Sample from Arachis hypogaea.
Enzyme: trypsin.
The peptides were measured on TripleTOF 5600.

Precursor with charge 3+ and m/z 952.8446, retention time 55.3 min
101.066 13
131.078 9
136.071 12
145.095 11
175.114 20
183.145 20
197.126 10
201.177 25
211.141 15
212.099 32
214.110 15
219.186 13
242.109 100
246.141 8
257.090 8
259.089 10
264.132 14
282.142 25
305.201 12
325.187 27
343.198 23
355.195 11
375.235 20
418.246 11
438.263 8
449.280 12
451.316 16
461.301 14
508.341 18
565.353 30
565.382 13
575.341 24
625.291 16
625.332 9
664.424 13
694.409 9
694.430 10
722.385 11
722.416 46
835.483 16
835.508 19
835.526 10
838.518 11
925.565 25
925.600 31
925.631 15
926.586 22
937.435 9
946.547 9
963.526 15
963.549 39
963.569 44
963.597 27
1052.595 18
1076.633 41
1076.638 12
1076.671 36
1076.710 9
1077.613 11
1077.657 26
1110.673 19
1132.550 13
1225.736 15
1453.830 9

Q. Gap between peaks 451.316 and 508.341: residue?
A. The interval measures 57.025 and matches glycine (G), residue mass 57.021.

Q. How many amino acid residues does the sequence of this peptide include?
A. A total of 22 residues.

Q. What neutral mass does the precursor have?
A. Subtract 1.00728 from the m/z and multiply the result by 3: 2855.512 Da.

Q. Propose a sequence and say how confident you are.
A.
  [iTRAQ8plex]-GVNFIQIPTTVMAQVDSSVGGK[iTRAQ8plex] | 0.99

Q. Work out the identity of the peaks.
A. y1 451.316; b2 461.301; y2 508.341; y3 565.353; b3 575.341; y4 664.424; b4 722.416; b5 835.508; b6-NH3 946.547; b6 963.549; y8 1052.595; b7 1076.638

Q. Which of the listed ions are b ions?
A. b2, b3, b4, b5, b6 and b7.